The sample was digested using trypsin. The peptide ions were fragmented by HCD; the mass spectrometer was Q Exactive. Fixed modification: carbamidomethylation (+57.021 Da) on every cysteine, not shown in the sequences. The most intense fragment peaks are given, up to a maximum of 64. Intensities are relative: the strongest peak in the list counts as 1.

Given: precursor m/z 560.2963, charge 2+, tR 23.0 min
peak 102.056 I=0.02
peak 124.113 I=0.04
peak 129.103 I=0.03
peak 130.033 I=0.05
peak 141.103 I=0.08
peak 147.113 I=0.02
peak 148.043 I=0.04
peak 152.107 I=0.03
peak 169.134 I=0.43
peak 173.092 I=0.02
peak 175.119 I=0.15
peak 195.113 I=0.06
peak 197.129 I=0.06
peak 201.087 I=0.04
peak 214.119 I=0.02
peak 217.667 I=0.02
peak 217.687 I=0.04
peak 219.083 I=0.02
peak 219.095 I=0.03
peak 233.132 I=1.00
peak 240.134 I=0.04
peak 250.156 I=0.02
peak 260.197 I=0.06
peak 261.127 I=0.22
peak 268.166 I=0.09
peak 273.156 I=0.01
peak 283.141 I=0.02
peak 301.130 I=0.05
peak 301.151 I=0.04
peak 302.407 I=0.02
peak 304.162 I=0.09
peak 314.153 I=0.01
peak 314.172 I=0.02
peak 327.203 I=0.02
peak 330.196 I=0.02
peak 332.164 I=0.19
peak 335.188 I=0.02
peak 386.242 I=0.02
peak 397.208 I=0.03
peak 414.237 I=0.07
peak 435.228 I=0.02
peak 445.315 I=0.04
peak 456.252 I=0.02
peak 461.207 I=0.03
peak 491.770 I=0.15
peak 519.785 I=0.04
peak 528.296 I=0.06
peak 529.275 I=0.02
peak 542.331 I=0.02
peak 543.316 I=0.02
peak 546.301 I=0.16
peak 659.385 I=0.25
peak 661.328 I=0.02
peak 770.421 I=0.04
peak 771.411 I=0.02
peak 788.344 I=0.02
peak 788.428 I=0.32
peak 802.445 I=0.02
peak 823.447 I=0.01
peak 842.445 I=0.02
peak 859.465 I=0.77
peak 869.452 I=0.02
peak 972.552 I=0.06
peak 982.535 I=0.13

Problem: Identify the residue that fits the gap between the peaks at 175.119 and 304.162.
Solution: The difference is 129.043, which corresponds to glutamate (E), residue mass 129.043.

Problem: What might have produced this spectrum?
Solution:
- M(ox)IAELK(gg)ER [almost certain]

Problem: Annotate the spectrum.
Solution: 102.056 = Imm-E, 173.092 = internal AE-CO, 175.119 = y1, 197.129 = b2-CH4SO, 201.087 = internal AE, 233.132 = a2, 261.127 = b2, 268.166 = b3-CH4SO, 304.162 = y2, 314.153 = b3-H2O, 314.172 = internal IAE, 330.196 = y4^2, 332.164 = b3, 397.208 = b4-CH4SO, 461.207 = b4, 528.296 = precursor-CH4SO^2, 529.275 = y3-NH3, 546.301 = y3, 659.385 = y4, 770.421 = y5-H2O, 788.428 = y5, 842.445 = y6-NH3, 859.465 = y6, 972.552 = y7

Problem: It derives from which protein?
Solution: E3 ubiquitin-protein ligase TRIM68 (TRIM68, Q6AZZ1), residues 244 to 251.

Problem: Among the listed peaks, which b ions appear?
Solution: b2, b3 and b4.